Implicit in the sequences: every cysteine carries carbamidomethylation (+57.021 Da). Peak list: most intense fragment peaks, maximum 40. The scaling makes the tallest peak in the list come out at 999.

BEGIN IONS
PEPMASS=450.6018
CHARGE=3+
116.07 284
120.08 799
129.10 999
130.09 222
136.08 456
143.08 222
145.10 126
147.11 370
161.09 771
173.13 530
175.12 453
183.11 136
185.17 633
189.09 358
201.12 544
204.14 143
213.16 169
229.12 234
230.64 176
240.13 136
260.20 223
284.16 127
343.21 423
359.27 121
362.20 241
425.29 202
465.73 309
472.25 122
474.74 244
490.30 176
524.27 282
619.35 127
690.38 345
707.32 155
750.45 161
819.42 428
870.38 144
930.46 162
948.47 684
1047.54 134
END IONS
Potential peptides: none found
Observed mass: 1348.784 Da

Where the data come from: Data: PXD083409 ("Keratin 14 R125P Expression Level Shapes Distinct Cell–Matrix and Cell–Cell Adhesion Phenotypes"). Species of origin: Homo sapiens. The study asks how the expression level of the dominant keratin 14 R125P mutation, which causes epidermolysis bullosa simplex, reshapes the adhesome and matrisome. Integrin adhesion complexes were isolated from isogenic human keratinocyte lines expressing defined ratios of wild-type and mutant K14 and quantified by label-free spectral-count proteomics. Conditions of this sample: material: integrin adhesion complexes from keratinocytes; time: 72 h culture; extract: DTBP-crosslinked integrin adhesion complex isolation, in-gel trypsin digestion. Digestion enzyme: trypsin. Data acquired on Q Exactive HF.